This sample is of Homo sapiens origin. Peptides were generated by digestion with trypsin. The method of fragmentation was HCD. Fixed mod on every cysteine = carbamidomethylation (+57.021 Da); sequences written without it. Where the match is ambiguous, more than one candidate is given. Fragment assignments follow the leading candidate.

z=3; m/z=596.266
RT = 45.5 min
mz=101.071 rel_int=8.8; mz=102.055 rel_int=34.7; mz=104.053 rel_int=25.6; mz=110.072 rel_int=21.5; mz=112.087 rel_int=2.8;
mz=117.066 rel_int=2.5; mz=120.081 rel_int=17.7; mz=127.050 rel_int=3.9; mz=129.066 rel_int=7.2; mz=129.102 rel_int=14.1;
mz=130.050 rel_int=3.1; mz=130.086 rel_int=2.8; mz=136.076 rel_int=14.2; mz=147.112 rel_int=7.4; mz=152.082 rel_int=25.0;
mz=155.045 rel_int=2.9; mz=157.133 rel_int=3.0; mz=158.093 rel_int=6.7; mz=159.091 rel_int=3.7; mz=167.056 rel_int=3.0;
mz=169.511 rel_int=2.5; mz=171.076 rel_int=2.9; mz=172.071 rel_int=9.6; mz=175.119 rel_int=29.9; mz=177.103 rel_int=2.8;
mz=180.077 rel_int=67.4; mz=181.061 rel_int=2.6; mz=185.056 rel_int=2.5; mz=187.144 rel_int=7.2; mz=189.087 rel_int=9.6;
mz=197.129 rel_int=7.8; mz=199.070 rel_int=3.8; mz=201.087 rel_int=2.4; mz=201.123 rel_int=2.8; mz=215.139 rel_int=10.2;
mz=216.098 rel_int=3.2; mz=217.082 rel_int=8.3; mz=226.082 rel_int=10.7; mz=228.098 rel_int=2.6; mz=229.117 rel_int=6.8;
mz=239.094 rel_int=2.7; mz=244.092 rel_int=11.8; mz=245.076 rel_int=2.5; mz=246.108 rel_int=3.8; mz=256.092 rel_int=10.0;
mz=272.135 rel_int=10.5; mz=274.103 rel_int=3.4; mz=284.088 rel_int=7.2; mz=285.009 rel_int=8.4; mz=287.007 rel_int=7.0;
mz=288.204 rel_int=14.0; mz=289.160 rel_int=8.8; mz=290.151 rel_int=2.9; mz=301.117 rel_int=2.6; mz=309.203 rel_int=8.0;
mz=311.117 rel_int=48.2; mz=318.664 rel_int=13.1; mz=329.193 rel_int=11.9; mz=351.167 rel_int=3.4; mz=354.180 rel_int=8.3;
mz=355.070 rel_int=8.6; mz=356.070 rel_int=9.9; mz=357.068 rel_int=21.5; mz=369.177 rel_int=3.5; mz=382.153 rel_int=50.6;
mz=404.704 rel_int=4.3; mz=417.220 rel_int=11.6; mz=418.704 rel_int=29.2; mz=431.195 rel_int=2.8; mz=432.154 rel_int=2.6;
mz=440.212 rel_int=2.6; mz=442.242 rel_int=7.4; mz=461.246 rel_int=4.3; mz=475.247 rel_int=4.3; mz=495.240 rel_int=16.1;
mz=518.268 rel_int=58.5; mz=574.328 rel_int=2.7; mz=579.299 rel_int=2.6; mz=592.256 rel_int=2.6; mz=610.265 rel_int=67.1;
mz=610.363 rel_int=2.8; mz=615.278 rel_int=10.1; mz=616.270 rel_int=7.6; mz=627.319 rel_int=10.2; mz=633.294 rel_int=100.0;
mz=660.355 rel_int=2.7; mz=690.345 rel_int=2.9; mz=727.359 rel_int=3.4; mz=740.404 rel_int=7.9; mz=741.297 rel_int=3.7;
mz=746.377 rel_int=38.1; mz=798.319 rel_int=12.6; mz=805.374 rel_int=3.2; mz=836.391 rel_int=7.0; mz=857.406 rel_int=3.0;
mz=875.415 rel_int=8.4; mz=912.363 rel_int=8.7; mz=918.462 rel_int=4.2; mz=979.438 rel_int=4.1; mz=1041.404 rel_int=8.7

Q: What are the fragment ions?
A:
* 175.119 = y(1) +R
* 289.160 = y(2) +N
* 417.220 = y(3) +Q
* 518.268 = y(4) +T
* 633.294 = y(5) +D
* 746.377 = y(6) +I
* 875.415 = y(7) +E
* 180.077 = b(1) +(ac)-H
* 311.117 = b(2) +M
* 382.153 = b(3) +A
* 495.240 = b(4) +L
* 610.265 = b(5) +D
* 741.297 = b(6) +M
* 798.319 = b(7) +G
* 912.363 = b(8) +N
* 1041.404 = b(9) +E
* 158.093 = y(1)-NH3
* 272.135 = y(2)-NH3
* 615.278 = y(5)-H2O
* 616.270 = y(5)-NH3
* 857.406 = y(7)-H2O
* 592.256 = b(5)-H2O
* 152.082 = a(1)
* 172.071 = int GN
* 189.087 = int DT-CO
* 199.070 = int DT-H2O
* 201.123 = int LD-CO
* 216.098 = int NE-CO
* 217.082 = int DT
* 226.082 = int NE-H2O
* 229.117 = int LD
* 244.092 = int NE
* 431.195 = int MALD
* 432.154 = int MGNE
* 101.071 = immonium Q
* 102.055 = immonium E
* 104.053 = immonium M
* 110.072 = immonium H
* 112.087 = immonium R-NH3

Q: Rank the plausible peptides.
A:
  (ac)-HMALDMGNEIDTQNR (prob. 99%)

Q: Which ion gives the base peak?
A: Peak at m/z 633.294, assigned y(5): the last 5 residues (DTQNR), charge 1+.

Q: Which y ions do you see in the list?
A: y1, y2, y3, y4, y5, y6 and y7.